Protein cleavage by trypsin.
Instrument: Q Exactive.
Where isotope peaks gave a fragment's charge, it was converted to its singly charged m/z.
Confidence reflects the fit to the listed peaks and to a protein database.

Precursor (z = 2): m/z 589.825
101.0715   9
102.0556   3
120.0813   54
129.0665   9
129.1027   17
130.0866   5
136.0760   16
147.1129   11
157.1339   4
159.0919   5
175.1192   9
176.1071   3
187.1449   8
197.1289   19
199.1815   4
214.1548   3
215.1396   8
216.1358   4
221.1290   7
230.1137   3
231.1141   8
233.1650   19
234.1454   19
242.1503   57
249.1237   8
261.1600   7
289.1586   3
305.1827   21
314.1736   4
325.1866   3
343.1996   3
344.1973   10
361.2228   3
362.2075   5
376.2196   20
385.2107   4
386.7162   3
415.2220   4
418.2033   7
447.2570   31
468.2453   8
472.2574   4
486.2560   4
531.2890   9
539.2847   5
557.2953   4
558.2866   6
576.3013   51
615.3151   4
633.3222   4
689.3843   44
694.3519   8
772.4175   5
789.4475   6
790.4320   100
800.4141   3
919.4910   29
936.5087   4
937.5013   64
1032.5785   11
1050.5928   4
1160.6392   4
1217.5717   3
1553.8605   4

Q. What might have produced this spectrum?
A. TFLQLVSENK
Match confidence: 99%

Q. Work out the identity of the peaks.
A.
147.1129 y1
576.3013 y5
689.3843 y6
249.1237 b2
362.2075 b3
789.4475 b7
129.1027 y1-H2O
130.0866 y1-NH3
558.2866 y5-H2O
800.4141 y7-NH3
231.1141 b2-H2O
344.1973 b3-H2O
472.2574 b4-H2O
772.4175 b7-NH3
221.1290 a2
101.0715 Q immonium
102.0556 E immonium
120.0813 F immonium

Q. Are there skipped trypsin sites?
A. Count: 0.

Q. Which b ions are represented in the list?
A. b2, b3 and b7.